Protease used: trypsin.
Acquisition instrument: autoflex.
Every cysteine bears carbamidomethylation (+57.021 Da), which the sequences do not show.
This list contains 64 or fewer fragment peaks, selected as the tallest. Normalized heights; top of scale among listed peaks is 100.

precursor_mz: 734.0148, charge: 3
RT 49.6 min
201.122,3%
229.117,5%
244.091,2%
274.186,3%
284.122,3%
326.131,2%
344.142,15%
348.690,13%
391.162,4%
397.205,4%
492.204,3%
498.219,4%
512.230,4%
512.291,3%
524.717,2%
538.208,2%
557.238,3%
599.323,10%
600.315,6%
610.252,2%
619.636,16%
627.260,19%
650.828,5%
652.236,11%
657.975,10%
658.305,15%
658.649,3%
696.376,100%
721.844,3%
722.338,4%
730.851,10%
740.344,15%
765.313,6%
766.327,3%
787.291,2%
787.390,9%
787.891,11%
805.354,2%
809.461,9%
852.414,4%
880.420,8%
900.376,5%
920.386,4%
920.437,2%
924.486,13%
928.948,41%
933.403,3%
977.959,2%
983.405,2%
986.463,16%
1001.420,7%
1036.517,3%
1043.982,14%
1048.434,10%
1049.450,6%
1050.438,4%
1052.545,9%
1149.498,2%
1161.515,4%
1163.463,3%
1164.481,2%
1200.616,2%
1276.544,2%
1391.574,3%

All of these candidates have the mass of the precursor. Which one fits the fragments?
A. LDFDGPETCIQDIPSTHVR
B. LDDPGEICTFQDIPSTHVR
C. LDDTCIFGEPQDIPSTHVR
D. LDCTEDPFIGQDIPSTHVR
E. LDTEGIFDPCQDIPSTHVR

B.

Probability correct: 99%
Fragment annotation:
- a2, 201.122
- b2, 229.117
- QD internal, 244.091
- y2, 274.186
- PGE internal, 284.122
- b3-H2O, 326.131
- b3, 344.142
- y6²⁺, 348.690
- FQD internal, 391.162
- PGEI internal, 397.205
- TFQD internal, 492.204
- b5, 498.219
- y4, 512.291
- PGEIC internal, 557.238
- y5, 599.323
- y10²⁺, 600.315
- y16³⁺, 619.636
- b6, 627.260
- y11²⁺, 650.828
- y17³⁺, 657.975
- y17³⁺ iso1, 658.305
- y6, 696.376
- y12-H2O²⁺, 721.844
- b7-H2O, 722.338
- y12²⁺, 730.851
- b7, 740.344
- y13²⁺, 787.390
- y13²⁺ iso1, 787.891
- y7, 809.461
- y15²⁺, 880.420
- b8, 900.376
- y16-NH3²⁺, 920.437
- y8, 924.486
- y16²⁺, 928.948
- y17-NH3²⁺, 977.959
- b9-H2O, 983.405
- y17²⁺, 986.463
- b9, 1001.420
- y18²⁺, 1043.982
- y9, 1052.545
- b11, 1276.544
- b12, 1391.574